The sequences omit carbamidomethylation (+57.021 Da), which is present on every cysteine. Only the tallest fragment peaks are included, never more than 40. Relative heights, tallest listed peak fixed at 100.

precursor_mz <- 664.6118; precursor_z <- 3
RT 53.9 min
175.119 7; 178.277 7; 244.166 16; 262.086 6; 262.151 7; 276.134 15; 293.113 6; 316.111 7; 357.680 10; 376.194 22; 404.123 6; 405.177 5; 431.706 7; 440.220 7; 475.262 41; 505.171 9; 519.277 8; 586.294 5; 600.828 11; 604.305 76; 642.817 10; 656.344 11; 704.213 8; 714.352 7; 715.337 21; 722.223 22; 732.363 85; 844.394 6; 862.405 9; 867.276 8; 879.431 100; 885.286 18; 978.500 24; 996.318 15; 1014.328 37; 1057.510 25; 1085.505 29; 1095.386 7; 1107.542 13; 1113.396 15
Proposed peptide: TCDQCGYEVFQEVNSR (very strong)
Chemical formula: C81H122N24O31S2
Precursor mass error: -0.7 ppm
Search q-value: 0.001
Protein's organism: Saccharomyces cerevisiae
Order not fixed by the main ion series: T1-C2, D3-Q4, C5-G6
Interpreted peaks: 175.119 is y1, 262.151 is y2, 376.194 is y3, 475.262 is y4, 604.305 is y5, 732.363 is y6, 879.431 is y7, 440.220 is y7++, 978.500 is y8, 1107.542 is y9, 262.086 is b2, 505.171 is b4, 722.223 is b6, 885.286 is b7, 1014.328 is b8, 1113.396 is b9, 586.294 is y5-H2O, 714.352 is y6-H2O, 715.337 is y6-NH3, 357.680 is y6-H2O++, 862.405 is y7-NH3, 431.706 is y7-NH3++, 704.213 is b6-H2O, 867.276 is b7-H2O, 996.318 is b8-H2O, 1095.386 is b9-H2O, 276.134 is internal-FQ, 293.113 is internal-YE, 404.123 is internal-CDQ, 405.177 is internal-FQE

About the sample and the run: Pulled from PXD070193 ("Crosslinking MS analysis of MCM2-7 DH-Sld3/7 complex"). Sample origin: Saccharomyces cerevisiae. Experimental condition: run type: fraction series; material: purified MCM2-7 double hexamer-Sld3/Sld7 protein complex; treatment: BS3 crosslinking; dose: 5 mM BS3; extract: tryptic peptides, size exclusion enriched crosslinked peptides; fraction: SEC fraction 10. Protease: trypsin. MS instrument: Orbitrap Fusion Lumos.